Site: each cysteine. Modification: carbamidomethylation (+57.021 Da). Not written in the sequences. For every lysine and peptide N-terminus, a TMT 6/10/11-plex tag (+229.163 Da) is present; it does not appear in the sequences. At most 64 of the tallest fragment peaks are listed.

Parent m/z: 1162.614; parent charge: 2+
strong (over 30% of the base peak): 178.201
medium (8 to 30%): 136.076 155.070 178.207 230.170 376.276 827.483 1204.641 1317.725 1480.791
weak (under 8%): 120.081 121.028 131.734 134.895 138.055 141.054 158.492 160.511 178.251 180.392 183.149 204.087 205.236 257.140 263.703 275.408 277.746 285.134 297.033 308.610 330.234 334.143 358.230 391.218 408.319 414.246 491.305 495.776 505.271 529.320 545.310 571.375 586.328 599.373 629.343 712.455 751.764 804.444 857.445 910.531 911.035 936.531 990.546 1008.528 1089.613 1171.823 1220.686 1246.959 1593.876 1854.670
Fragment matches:
y3 +PM[Oxidation]A	334.14
b1 +Q	358.23
b3 +LQ	599.37
b4 +L	712.46
b5 +D	827.48
b6 +Y	990.55
b7 +V	1089.61
b8 +D	1204.64
b9 +L	1317.73
b10 +Y	1480.79
b11 +L	1593.88
a1	330.23
a3	571.38
imm. F	120.08
imm. Y	136.08
cleaved tag	230.17
Peptide matches:
* QLQLDYVDLYLIHFPM[Oxidation]A (confidence 95%)
Elemental formula: C107[13C]4H167N22[15N]O29S
Share of listed intensity explained: 37%
Cleavages seen: 11 of 16
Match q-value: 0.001
Taxon: Mus musculus
Observed mass: 2323.213 Da

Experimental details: The analysed material came from Mus musculus. Experimental condition: run type: fraction series; material: liver; genotype: Hlcs floxed; time: 24 h fasted; tmt mix: eGFP-injected control and iCre-injected Hlcs liver knockout; fraction: 9. Cleaved with trypsin. MS/MS on Orbitrap Fusion Lumos, fragmentation by HCD.